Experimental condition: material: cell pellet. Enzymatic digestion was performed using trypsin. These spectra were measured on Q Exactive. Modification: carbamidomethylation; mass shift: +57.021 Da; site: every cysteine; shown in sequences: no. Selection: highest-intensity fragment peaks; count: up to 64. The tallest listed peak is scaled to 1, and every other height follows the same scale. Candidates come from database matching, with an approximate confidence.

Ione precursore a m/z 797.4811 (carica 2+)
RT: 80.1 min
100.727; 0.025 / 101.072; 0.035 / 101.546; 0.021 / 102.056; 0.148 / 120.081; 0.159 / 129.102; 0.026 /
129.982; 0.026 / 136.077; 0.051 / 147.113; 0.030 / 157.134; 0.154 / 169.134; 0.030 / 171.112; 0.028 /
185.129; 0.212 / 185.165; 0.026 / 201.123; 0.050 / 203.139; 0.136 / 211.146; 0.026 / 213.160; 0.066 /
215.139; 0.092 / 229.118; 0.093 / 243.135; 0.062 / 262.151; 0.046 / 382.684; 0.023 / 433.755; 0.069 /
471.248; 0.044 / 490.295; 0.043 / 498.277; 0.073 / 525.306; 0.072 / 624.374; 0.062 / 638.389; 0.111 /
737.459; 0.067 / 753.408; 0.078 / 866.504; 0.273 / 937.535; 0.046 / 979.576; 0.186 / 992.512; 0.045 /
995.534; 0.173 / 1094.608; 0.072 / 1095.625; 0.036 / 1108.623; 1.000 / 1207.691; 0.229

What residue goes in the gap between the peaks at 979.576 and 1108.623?
Difference 129.047, in line with glutamate (E) (residue mass 129.043).

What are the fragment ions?
* 102.056 = imm(E)
* 185.129 = y2-H2O
* 185.165 = LV-CO internal
* 201.123 = VE-CO internal
* 203.139 = y2
* 211.146 = b2
* 213.160 = LV internal
* 215.139 = EI-CO internal
* 229.118 = VE internal
* 243.135 = EI internal
* 433.755 = b8^2
* 471.248 = VEIE internal
* 490.295 = b9^2
* 525.306 = b5
* 624.374 = PKDALV internal
* 638.389 = b6
* 737.459 = b7
* 866.504 = b8
* 979.576 = b9
* 1108.623 = b10
* 1207.691 = b11

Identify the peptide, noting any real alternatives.
IPKDALVEIEVIALA, probability 0.95